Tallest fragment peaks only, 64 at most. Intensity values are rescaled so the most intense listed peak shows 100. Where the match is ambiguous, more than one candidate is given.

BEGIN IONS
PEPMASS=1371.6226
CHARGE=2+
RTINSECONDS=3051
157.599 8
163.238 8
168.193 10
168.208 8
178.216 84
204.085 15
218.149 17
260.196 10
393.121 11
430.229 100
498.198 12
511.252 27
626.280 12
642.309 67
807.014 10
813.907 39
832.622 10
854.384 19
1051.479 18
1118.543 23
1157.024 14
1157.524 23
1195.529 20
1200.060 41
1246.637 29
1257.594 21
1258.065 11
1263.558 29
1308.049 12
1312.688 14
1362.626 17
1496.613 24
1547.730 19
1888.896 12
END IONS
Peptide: IDDPTD[-18.0106]SKPEDWDKPEHIPDPDAK
Est. probability: 0.20
Lower-ranked matches: IDDPT[-18.0106]DSKPEDWDKPEHIPDPDAK (0.05); IDDPTDS[-18.0106]KPEDWDKPEHIPDPDAK (0.05); other (0.70)
Assigned peaks for the leading candidate:
ion	m/z
y2	218.149
y4	430.229
y6	642.309
y10	1118.543
y11	1246.637
y13	1547.730
y16	1888.896
y21(2+)	1200.060
y22(2+)	1257.594
b8	854.384
b11	1195.529
b13	1496.613
b20(2+)	1157.024
precursor-H2O(2+)	1362.626
internal-PTD[-18.0106]SK	511.252
b20(2+) isotope	1157.524

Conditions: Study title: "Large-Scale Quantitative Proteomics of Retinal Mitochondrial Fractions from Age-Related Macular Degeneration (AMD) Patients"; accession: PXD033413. Organism: Homo sapiens. Recorded for this sample: material: retinal pigment epithelium, organelle-enriched fraction; clinical group: early AMD (Minnesota Grading System stage 2). Digestion of the proteins employed trypsin. Acquisition was done on Orbitrap Fusion Lumos.